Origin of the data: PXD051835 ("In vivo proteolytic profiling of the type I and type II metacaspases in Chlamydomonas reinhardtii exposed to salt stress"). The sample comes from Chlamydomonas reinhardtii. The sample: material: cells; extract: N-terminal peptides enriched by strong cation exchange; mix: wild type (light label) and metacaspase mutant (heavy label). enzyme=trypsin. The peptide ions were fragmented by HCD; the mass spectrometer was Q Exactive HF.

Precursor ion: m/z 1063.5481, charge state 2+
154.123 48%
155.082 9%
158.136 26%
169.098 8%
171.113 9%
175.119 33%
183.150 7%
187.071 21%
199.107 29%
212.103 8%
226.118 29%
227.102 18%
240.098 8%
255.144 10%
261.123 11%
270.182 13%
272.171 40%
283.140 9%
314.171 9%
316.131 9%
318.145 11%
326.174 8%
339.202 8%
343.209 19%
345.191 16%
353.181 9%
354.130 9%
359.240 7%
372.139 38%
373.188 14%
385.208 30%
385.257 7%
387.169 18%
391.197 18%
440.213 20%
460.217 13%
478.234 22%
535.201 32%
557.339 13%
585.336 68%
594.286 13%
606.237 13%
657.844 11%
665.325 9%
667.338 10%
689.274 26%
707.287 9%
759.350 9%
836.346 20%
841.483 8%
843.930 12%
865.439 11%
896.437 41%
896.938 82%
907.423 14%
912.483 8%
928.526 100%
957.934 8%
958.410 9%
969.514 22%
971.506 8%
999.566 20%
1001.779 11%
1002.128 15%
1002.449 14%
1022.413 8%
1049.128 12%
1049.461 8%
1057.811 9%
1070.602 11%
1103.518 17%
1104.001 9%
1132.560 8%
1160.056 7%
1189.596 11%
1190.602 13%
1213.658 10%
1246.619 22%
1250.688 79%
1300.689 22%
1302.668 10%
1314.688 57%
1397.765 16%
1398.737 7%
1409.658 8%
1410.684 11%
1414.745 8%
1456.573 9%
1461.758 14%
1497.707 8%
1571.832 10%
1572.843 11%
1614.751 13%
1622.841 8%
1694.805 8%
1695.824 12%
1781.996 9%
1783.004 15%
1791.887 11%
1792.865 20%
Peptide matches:
#1 [Gln->pyro-Glu]-QQLSPGAFPM[Oxidation]AAPFVPEALR (prob. 99%)
Modified residues: cyclisation to pyroglutamate on the N-terminus and oxidation on M10 | Formula: C98H148N24O27S | Explained intensity: 33% | Bond coverage: 12 of 19 | From protein: Uncharacterized protein (CHLRE_06g278203v5, A0A2K3DP46) | Protein's organism: Chlamydomonas reinhardtii | Precursor neutral mass: 2125.082 Da
Peak identities:
y1: 175.119
a2: 212.103
internal-PGA: 226.118
b2: 240.098
internal-EAL: 314.171
internal-PM[Oxidation]A: 316.131
internal-VPE: 326.174
b3: 353.181
y3: 359.240
internal-PGAF: 373.188
internal-PM[Oxidation]AA: 387.169
b4: 440.213
y5: 585.336
b6: 594.286
y12 2+: 657.844
b7: 665.325
y16 2+: 843.930
y8: 928.526
y9: 999.566
y10: 1070.602
y12-CH4SO: 1250.688
y12: 1314.688
y13-CH4SO: 1397.765
y13: 1461.758